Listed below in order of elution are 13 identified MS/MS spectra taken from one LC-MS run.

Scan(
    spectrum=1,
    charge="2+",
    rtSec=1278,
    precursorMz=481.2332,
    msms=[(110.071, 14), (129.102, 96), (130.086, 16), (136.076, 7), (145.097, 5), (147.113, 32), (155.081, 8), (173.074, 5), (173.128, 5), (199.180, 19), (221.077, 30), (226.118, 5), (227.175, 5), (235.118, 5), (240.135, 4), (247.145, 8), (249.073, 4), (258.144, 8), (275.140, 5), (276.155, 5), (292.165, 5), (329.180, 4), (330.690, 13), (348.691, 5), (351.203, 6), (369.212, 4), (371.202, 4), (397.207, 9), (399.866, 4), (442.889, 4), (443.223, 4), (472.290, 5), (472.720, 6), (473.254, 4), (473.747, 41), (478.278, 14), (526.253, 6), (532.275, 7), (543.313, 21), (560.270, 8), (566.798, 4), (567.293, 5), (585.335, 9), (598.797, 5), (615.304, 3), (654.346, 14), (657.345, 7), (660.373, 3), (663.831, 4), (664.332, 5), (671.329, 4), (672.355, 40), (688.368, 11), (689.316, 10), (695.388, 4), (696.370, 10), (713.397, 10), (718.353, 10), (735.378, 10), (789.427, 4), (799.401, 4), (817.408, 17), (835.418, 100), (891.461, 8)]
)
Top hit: C(mmts)VQTLSHK
Certainty: 95%
Fragment annotation: 110.071 [imm. H], 129.102 [y1-H2O], 130.086 [y1-NH3], 147.113 [y1], 221.077 [a2], 249.073 [b2], 348.691 [y6-NH3++], 371.202 [y3], 472.720 [p-NH3++], 585.335 [y5], 695.388 [y6-H2O], 696.370 [y6-NH3], 713.397 [y6]

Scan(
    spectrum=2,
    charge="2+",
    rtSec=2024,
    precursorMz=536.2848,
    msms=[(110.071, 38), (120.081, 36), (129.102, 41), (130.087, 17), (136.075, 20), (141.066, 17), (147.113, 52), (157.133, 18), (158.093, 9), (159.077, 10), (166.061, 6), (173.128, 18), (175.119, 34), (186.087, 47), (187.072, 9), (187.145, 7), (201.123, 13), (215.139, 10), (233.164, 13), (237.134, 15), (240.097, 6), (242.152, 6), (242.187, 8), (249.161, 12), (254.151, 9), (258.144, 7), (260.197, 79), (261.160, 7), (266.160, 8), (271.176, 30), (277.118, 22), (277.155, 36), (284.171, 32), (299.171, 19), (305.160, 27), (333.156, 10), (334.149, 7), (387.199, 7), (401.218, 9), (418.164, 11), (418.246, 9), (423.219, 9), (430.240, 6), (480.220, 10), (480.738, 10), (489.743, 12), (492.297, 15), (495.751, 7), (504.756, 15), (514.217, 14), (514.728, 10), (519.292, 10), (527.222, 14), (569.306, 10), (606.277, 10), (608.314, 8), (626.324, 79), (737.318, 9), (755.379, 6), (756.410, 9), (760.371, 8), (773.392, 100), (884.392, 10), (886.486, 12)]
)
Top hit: GGALFGGEVHK
Certainty: 99%
Fragment annotation: 110.071 [imm. H], 120.081 [imm. F], 129.102 [y1-H2O], 130.087 [y1-NH3], 147.113 [y1], 158.093 [a3], 159.077 [internal GE-CO], 186.087 [b3], 187.072 [internal GE], 233.164 [internal LF-CO], 237.134 [internal VH], 242.152 [internal GAL], 261.160 [internal LF], 266.160 [y2-H2O], 271.176 [a4], 284.171 [y2], 299.171 [b4], 387.199 [y7++], 569.306 [y5], 608.314 [y6-H2O], 626.324 [y6], 755.379 [y7-H2O], 773.392 [y7], 886.486 [y8]

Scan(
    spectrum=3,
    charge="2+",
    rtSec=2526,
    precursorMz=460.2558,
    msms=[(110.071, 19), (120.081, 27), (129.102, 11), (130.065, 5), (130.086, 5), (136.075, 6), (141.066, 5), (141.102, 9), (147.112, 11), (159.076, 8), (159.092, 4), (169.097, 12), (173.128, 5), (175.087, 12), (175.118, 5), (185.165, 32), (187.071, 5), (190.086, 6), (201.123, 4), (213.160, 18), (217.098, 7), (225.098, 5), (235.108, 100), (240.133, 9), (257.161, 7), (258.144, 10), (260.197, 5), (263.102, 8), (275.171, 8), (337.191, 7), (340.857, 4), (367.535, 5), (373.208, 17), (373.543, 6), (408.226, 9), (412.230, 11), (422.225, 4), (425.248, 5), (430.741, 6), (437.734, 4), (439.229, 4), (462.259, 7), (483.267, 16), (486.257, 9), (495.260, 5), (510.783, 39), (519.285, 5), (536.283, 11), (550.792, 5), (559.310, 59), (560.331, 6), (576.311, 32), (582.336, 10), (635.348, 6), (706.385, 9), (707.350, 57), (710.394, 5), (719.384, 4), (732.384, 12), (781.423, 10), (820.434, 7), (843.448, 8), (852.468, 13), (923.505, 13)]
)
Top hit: VLMGGSLSR
Certainty: 99%
Fragment annotation: 175.118 [y1], 185.165 [a2], 213.160 [b2], 240.133 [internal GSL-H2O], 258.144 [internal GSL], 519.285 [y5], 576.311 [y6], 707.350 [y7], 820.434 [y8]

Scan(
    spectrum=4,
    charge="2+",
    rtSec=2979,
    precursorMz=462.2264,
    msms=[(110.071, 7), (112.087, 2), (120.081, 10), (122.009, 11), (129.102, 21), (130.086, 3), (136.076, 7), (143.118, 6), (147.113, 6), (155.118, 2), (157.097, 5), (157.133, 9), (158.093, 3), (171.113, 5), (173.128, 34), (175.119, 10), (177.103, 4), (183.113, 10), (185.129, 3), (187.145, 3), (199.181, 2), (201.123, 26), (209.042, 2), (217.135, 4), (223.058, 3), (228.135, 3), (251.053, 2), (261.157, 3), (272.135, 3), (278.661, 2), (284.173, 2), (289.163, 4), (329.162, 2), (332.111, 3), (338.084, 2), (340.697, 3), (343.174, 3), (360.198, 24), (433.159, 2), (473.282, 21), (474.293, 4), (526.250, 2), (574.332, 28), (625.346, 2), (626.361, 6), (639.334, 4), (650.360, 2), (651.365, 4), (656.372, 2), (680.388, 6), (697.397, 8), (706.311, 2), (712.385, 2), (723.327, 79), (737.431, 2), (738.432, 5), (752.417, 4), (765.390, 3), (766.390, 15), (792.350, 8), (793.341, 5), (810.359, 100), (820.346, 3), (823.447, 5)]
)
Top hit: ISC(mmts)TIANR
Certainty: 99%
Fragment annotation: 112.087 [imm. R-NH3], 157.133 [internal IA-CO], 158.093 [y1-NH3], 173.128 [a2], 175.119 [y1], 183.113 [b2-H2O], 185.129 [internal IA], 201.123 [b2], 223.058 [internal C(mmts)T-CO], 251.053 [internal C(mmts)T], 272.135 [y2-NH3], 278.661 [y5-H2O++], 289.163 [y2], 332.111 [b3-H2O], 338.084 [internal SC(mmts)T], 343.174 [y3-NH3], 360.198 [y3], 433.159 [b4-H2O], 473.282 [y4], 574.332 [y5], 723.327 [y6], 792.350 [y7-H2O], 810.359 [y7]

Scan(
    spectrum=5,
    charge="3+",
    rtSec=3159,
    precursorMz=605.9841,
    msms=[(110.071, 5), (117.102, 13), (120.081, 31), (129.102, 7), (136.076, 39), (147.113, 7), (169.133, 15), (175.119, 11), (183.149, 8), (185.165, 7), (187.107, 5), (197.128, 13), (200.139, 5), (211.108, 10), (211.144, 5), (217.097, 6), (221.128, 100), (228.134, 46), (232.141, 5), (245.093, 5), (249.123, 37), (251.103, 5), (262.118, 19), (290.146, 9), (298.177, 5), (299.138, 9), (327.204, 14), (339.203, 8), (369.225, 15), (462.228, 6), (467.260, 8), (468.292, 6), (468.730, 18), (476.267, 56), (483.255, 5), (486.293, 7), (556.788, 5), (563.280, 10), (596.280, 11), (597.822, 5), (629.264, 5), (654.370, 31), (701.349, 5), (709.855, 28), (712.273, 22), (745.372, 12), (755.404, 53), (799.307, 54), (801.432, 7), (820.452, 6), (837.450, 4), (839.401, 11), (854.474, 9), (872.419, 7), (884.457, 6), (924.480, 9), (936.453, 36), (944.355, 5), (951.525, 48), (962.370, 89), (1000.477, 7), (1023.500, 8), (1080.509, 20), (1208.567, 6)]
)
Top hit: VQVAPLQGSPPLSHDDR
Certainty: 99%
Fragment annotation: 110.071 [imm. H], 175.119 [y1], 200.139 [a2], 211.108 [b2-NH3], 228.134 [b2], 290.146 [y2], 298.177 [internal PLS], 327.204 [b3], 339.203 [internal PLQ], 468.730 [y8++], 483.255 [internal PLQGS], 629.264 [y5], 709.855 [y13++], 745.372 [y14++], 839.401 [y7], 936.453 [y8], 1080.509 [y10], 1208.567 [y11]
Probable second peptide in the scan: TFYSC(mmts)TTEGR, 2+, precursor 605.75. Ions: 232.141 [y2], 249.123 [b2], 462.228 [y4], 563.280 [y5], 712.273 [y6], 799.307 [y7], 962.370 [y8]

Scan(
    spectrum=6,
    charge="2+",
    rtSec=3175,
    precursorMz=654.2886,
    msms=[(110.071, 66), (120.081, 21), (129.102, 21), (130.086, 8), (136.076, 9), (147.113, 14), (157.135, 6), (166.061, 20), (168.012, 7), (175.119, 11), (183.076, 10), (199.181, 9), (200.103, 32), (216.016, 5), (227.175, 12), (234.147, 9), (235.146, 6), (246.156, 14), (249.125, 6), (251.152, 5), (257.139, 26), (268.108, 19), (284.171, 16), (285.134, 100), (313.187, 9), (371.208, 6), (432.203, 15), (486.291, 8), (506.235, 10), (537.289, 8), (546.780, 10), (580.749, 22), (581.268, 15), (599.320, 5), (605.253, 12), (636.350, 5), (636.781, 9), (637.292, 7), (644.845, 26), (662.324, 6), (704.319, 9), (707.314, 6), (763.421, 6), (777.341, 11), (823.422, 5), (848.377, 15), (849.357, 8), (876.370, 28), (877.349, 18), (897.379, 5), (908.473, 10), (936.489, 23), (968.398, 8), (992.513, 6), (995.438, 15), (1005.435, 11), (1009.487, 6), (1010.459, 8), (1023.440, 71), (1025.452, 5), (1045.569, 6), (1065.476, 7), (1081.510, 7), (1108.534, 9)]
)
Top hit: FHFGDSLC(mmts)AHK
Certainty: 99%
Fragment annotation: 110.071 [imm. H], 120.081 [imm. F], 129.102 [y1-H2O], 130.086 [y1-NH3], 147.113 [y1], 257.139 [a2], 284.171 [y2], 285.134 [b2], 432.203 [b3], 580.749 [y10++], 704.319 [y6], 876.370 [y8], 1005.435 [y9-H2O], 1023.440 [y9]

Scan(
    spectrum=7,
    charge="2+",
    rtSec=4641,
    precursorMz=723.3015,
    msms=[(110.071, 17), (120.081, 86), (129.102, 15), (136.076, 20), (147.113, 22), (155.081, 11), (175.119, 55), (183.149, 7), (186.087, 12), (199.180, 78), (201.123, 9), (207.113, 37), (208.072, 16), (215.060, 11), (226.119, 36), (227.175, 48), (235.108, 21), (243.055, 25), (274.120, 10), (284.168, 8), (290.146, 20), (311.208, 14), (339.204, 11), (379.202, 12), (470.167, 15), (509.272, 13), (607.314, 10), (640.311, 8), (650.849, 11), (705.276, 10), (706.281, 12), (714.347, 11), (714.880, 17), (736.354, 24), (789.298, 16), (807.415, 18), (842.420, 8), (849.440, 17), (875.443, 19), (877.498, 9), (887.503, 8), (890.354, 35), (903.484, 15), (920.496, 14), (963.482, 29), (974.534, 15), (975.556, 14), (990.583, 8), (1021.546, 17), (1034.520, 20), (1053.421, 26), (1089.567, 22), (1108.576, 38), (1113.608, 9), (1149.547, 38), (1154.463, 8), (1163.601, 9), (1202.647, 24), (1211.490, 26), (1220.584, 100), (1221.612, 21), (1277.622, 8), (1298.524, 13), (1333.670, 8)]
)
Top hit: FSGTYTC(mmts)MNTFK
Certainty: 99%
Fragment annotation: 120.081 [imm. F], 129.102 [y1-H2O], 136.076 [imm. Y], 147.113 [y1], 207.113 [a2], 235.108 [b2], 274.120 [b3-H2O], 509.272 [y4], 640.311 [y5], 890.354 [y7], 1053.421 [y8], 1154.463 [y9], 1211.490 [y10], 1298.524 [y11]
Probable second peptide in the scan: LLADANLEEVTMK, 2+, precursor 723.88. Ions: 227.175 [b2], 379.202 [y3], 607.314 [y5], 736.354 [y6], 849.440 [y7], 963.482 [y8], 1034.520 [y9], 1149.547 [y10], 1220.584 [y11], 1333.670 [y12]

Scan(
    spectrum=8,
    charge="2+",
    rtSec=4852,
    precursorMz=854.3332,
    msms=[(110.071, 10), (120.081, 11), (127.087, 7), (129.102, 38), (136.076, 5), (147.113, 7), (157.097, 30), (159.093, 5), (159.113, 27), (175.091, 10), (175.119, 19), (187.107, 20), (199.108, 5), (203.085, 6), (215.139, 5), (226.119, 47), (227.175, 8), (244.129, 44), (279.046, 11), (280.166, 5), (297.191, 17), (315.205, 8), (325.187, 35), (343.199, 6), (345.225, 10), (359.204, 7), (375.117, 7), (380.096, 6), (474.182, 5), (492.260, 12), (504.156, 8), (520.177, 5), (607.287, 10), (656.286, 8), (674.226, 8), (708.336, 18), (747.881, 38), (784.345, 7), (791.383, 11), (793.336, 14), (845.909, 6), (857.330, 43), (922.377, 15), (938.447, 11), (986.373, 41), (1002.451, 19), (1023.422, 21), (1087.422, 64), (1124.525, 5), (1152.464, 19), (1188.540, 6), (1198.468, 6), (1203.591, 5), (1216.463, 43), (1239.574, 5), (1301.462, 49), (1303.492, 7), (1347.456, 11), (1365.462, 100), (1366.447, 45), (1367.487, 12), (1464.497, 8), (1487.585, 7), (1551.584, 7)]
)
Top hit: GVSVC(mmts)ETEC(mmts)TDM(ox)GLR
Certainty: 99%
Fragment annotation: 129.102 [a2], 157.097 [b2], 159.113 [internal VS-CO], 175.119 [y1], 187.107 [internal VS], 226.119 [b3-H2O], 244.129 [b3], 279.046 [internal C(mmts)E], 315.205 [a4], 325.187 [b4-H2O], 343.199 [b4], 345.225 [y3], 380.096 [internal C(mmts)ET], 474.182 [b5-H2O], 492.260 [y4], 607.287 [y5], 674.226 [y11-H2O++], 708.336 [y6], 793.336 [y7-CH4SO], 857.330 [y7], 922.377 [y8-CH4SO], 986.373 [y8], 1023.422 [y9-CH4SO], 1087.422 [y9], 1152.464 [y10-CH4SO], 1216.463 [y10], 1301.462 [y11-CH4SO], 1347.456 [y11-H2O], 1365.462 [y11]

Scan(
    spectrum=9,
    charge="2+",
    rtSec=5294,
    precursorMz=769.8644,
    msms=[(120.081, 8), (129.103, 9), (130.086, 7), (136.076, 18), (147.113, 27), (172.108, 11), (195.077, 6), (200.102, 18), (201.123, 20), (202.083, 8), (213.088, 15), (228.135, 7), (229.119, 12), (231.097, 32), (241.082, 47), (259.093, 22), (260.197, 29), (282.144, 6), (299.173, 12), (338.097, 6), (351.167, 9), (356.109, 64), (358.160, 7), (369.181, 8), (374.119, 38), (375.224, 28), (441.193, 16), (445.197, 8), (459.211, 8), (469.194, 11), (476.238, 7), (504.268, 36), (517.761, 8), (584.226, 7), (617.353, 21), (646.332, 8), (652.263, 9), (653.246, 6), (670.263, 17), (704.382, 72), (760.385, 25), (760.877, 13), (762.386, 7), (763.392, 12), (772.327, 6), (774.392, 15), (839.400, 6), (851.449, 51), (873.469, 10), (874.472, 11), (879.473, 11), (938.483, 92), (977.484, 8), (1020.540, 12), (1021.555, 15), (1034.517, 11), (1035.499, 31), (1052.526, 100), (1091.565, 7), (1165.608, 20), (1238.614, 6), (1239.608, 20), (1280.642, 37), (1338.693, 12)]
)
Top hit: EEDLNSFSIEDLK
Certainty: 99%
Fragment annotation: 120.081 [imm. F], 129.103 [y1-H2O], 130.086 [y1-NH3], 147.113 [y1], 201.123 [internal SI], 202.083 [internal NS], 228.135 [internal LN], 229.119 [internal DL], 231.097 [a2], 241.082 [b2-H2O], 259.093 [b2], 260.197 [y2], 356.109 [b3-H2O], 358.160 [internal EDL], 374.119 [b3], 375.224 [y3], 469.194 [b4-H2O], 504.268 [y4], 517.761 [y9-H2O++], 617.353 [y5], 670.263 [b6-H2O], 704.382 [y6], 851.449 [y7], 938.483 [y8], 1034.517 [y9-H2O], 1035.499 [y9-NH3], 1052.526 [y9], 1165.608 [y10], 1280.642 [y11]
Probable second peptide in the scan: QAVSMFVQAVEEAK, 2+, precursor 768.90. Ions: 200.102 [b2], 299.173 [b3], 476.238 [y4], 873.469 [y8], 1020.540 [y9], 1238.614 [y11]

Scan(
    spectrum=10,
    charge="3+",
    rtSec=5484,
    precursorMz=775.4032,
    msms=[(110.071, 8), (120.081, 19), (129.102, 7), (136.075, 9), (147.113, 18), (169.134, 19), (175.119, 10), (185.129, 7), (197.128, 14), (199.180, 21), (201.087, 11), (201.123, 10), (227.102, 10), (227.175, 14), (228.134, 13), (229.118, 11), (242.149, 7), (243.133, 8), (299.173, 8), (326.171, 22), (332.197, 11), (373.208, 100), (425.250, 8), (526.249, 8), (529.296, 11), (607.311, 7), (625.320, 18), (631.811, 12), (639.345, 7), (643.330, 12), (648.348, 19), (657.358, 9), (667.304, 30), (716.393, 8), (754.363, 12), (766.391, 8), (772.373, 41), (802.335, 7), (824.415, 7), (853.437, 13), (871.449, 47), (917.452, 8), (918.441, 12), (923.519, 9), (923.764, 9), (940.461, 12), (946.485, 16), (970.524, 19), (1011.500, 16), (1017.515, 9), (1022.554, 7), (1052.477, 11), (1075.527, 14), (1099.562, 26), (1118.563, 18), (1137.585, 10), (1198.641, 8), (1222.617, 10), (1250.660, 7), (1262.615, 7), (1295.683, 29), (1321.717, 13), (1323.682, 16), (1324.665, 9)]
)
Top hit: EALETVEVSAPVEVVDQGVPEK
Certainty: 99%
Fragment annotation: 129.102 [y1-H2O], 147.113 [y1], 169.134 [internal PV-CO], 185.129 [internal AL], 197.128 [internal PV], 201.087 [b2], 201.123 [internal TV], 227.102 [internal PE], 229.118 [internal VE], 243.133 [internal LE], 326.171 [internal PVE], 373.208 [y3], 526.249 [b5-H2O], 529.296 [y5], 625.320 [b6-H2O], 639.345 [y6-H2O], 643.330 [b6], 648.348 [y12++], 657.358 [y6], 754.363 [b7-H2O], 772.373 [b7], 853.437 [b8-H2O], 871.449 [b8], 940.461 [b9-H2O], 970.524 [y9], 1011.500 [b10-H2O], 1099.562 [y10], 1198.641 [y11], 1295.683 [y12]

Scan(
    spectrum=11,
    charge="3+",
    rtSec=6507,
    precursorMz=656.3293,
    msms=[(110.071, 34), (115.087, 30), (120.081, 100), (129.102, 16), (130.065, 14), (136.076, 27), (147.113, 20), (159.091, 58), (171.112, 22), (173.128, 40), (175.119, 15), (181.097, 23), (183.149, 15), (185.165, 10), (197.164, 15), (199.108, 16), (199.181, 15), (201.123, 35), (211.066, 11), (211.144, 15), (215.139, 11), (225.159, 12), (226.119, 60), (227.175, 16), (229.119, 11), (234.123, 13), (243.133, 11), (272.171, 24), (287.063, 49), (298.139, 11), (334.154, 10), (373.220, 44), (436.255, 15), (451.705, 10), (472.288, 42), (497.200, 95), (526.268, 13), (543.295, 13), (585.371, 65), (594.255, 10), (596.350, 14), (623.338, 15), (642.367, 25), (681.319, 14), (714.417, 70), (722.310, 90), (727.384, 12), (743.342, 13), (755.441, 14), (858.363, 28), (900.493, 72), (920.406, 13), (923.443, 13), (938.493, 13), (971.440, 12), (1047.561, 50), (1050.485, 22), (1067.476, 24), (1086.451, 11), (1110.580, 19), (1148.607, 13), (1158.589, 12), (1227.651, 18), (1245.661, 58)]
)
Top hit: HC(mmts)PLPQPTFWELVTPR
Certainty: 99%
Fragment annotation: 110.071 [imm. H], 120.081 [imm. F], 159.091 [imm. W], 171.112 [internal PT-CO], 173.128 [internal VT-CO], 175.119 [y1], 181.097 [internal PT-H2O], 183.149 [internal PL-CO], 199.108 [internal PT], 201.123 [internal VT], 211.144 [internal PL], 215.139 [internal EL-CO], 226.119 [internal PQ], 243.133 [internal EL], 272.171 [y2], 287.063 [b2], 334.154 [internal FW], 373.220 [y3], 436.255 [internal PLPQ], 451.705 [b8-H2O++], 472.288 [y4], 497.200 [b4], 585.371 [y5], 594.255 [b5], 623.338 [y10++], 714.417 [y6], 722.310 [b6], 727.384 [y12-NH3++], 900.493 [y7], 920.406 [b8], 1047.561 [y8], 1067.476 [b9], 1148.607 [y9], 1227.651 [y10-H2O], 1245.661 [y10]

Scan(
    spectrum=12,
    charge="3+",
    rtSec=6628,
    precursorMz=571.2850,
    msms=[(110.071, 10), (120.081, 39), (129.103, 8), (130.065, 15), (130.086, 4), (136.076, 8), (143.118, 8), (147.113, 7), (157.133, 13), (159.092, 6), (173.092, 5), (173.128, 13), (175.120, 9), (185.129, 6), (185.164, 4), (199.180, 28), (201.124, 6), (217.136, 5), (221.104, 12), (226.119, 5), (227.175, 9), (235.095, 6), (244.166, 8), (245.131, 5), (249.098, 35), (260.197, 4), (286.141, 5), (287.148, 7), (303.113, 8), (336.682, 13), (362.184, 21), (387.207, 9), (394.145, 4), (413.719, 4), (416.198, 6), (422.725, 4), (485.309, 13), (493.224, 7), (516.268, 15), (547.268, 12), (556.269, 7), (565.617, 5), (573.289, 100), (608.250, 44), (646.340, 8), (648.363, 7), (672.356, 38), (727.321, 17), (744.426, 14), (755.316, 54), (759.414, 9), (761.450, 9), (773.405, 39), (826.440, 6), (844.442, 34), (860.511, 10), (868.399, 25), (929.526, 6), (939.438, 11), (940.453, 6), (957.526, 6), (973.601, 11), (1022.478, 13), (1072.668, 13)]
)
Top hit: (pyro)-QHLMDFLATVGGHFR
Certainty: 99%
Fragment annotation: 110.071 [imm. H], 120.081 [imm. F], 157.133 [internal LA-CO], 173.092 [internal AT], 173.128 [internal TV-CO], 175.120 [y1], 185.129 [internal LA], 201.124 [internal TV], 217.136 [internal LM-CO], 221.104 [a2], 245.131 [internal LM], 249.098 [b2], 287.148 [y5++], 336.682 [y6++], 362.184 [b3], 387.207 [y7++], 394.145 [internal MDF], 413.719 [y8-H2O++], 422.725 [y8++], 493.224 [b4], 516.268 [y4], 573.289 [y5], 608.250 [b5], 672.356 [y6], 727.321 [a6], 755.316 [b6], 773.405 [y7], 844.442 [y8], 868.399 [b7], 939.438 [b8], 957.526 [y9], 1022.478 [b9-H2O]

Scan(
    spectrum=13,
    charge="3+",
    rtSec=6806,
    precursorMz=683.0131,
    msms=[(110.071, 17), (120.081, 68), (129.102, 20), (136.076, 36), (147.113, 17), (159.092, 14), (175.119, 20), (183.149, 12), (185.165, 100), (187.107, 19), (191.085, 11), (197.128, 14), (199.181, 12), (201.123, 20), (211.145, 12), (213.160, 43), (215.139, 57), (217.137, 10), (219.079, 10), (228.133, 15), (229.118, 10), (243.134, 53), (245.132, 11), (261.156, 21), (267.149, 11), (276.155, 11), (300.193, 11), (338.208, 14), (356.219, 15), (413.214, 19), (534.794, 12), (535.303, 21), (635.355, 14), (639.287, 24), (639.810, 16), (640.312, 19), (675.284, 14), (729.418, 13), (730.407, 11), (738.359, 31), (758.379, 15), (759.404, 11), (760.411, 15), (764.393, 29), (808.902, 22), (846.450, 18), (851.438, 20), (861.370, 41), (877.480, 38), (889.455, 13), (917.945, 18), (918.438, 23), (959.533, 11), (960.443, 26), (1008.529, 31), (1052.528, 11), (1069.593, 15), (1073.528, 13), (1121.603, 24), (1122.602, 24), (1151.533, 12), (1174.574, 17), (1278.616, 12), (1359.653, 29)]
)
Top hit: VLSMTGVGQTLVWC(mmts)LHKE
Certainty: 99%
Fragment annotation: 110.071 [imm. H], 159.092 [imm. W], 185.165 [a2], 213.160 [b2], 276.155 [y2], 300.193 [b3], 413.214 [y3], 675.284 [y5], 758.379 [y13++], 808.902 [y14++], 861.370 [y6], 917.945 [y16++], 918.438 [y16++ 13C], 960.443 [y7], 1073.528 [y8], 1174.574 [y9], 1359.653 [y11]

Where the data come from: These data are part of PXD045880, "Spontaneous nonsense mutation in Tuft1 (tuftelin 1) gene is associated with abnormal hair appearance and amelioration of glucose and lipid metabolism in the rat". Taxonomy: Rattus norvegicus. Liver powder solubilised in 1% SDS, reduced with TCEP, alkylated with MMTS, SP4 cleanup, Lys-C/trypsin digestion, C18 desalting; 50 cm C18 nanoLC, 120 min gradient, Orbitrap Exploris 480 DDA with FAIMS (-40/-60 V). Experimental condition: strain: BXH6 recombinant inbred; material: liver; genotype: Tuft1 nonsense mutant. Proteolysis was carried out with trypsin. For these measurements the instrument was Orbitrap Exploris 480 and fragmentation was done by HCD.